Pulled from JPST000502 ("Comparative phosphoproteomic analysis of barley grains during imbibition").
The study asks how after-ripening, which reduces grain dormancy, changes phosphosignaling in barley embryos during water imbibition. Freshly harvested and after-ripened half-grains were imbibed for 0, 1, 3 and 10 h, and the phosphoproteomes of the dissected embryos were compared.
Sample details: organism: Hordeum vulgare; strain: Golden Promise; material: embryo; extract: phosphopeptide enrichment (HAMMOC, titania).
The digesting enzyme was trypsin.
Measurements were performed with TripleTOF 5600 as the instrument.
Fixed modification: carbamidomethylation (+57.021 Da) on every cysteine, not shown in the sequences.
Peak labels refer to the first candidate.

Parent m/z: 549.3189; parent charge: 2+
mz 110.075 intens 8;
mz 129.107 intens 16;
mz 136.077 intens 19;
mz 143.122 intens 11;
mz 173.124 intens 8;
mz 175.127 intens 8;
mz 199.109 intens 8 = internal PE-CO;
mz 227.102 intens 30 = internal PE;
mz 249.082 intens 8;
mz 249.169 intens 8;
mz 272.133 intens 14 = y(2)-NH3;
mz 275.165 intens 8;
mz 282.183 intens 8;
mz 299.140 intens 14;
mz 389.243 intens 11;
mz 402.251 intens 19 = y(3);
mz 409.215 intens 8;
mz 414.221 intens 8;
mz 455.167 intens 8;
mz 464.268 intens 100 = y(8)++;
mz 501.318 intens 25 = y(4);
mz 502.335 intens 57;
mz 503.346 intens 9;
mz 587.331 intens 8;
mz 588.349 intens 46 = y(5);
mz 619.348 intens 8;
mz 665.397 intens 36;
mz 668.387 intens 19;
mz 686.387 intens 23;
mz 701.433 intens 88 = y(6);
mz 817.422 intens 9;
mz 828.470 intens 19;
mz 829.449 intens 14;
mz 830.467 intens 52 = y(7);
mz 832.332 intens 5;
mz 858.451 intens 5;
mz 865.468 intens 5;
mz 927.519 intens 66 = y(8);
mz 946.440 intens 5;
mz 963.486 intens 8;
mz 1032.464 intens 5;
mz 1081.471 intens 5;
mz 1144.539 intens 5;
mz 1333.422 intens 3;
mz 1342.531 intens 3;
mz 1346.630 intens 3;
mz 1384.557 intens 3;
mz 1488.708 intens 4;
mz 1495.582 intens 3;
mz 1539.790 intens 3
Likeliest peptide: GIPELSVINR
ID confidence: firm, 99%
Modifications: none | Formula: C48H84N14O15 | Calculated monoisotopic mass: 1096.6241 Da | Mass error: -0.7 ppm | Share of listed intensity explained: 51% | Bonds covered: 6 of 9 | Neutral mass: 1096.623 Da